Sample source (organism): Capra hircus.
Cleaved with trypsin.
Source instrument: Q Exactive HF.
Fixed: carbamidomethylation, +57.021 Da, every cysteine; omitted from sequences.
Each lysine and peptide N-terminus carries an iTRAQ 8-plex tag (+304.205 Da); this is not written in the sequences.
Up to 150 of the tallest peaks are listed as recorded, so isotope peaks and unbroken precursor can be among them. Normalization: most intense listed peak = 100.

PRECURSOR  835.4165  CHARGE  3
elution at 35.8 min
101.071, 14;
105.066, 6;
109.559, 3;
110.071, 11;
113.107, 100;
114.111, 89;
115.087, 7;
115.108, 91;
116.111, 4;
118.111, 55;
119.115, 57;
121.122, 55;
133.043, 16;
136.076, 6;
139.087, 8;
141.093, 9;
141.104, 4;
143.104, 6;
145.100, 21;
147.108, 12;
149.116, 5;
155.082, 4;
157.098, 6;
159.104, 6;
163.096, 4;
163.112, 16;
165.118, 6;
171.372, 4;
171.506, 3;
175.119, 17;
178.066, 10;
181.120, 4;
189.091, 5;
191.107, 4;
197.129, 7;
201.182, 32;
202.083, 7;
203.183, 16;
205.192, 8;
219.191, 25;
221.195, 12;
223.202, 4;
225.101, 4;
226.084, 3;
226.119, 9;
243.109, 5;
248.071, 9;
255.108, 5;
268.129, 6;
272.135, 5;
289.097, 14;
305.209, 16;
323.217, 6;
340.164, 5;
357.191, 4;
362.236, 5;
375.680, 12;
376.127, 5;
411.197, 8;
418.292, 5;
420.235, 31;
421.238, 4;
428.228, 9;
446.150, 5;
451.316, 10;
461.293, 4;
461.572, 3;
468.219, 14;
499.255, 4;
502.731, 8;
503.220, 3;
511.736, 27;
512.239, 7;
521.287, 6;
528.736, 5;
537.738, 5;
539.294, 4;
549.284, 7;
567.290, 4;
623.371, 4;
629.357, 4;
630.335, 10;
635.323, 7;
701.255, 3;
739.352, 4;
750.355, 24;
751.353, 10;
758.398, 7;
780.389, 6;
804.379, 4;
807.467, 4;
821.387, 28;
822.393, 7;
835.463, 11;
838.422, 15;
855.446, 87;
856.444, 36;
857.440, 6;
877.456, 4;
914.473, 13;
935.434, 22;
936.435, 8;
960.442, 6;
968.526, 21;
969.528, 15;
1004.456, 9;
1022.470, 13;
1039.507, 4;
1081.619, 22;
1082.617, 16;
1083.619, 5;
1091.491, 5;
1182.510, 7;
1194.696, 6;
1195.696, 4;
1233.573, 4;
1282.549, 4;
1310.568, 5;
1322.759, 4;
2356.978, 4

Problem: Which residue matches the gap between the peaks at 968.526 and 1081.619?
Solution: Spacing 113.093 -> leucine or isoleucine (L/I), residue mass 113.084.

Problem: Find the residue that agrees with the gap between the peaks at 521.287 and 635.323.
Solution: Observed 114.036, residue mass 114.043, matched to asparagine (N).

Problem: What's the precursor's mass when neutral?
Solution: Neutral mass = 3 × (m/z − 1.00728) = 2503.228 Da.

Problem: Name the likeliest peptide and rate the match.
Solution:
  N(+0.98)TNDANSCQIIIPQNQVNR (near certain)

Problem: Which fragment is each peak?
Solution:
| m/z | ion |
|---|---|
| 175.119 | y1 |
| 630.335 | y5 |
| 758.398 | y6 |
| 855.446 | y7 |
| 428.228 | y7++ |
| 968.526 | y8 |
| 1081.619 | y9 |
| 1194.696 | y10 |
| 1322.759 | y11 |
| 420.235 | b1 |
| 521.287 | b2 |
| 635.323 | b3 |
| 750.355 | b4 |
| 821.387 | b5 |
| 935.434 | b6 |
| 1022.470 | b7 |
| 1182.510 | b8 |
| 1310.568 | b9 |
| 272.135 | y2-NH3 |
| 499.255 | y4-NH3 |
| 838.422 | y7-NH3 |
| 804.379 | b5-NH3 |
| 1004.456 | b7-H2O |
| 340.164 | PQN internal |
| 376.127 | SCQ internal |
| 468.219 | PQNQ internal |
| 567.290 | PQNQV internal |
| 101.071 | imm(Q) |
| 133.043 | imm(C(cam)) |
| 113.107 | tag reporter |
| 114.111 | tag reporter |
| 115.108 | tag reporter |
| 116.111 | tag reporter |
| 118.111 | tag reporter |
| 119.115 | tag reporter |
| 121.122 | tag reporter |
| 421.238 | b1 isotope |
| 751.353 | b4 isotope |
| 822.393 | b5 isotope |
| 856.444 | y7 isotope |
| 936.435 | b6 isotope |
| 969.528 | y8 isotope |
| 1082.617 | y9 isotope |
| 1083.619 | y9 2nd isotope |
| 1195.696 | y10 isotope |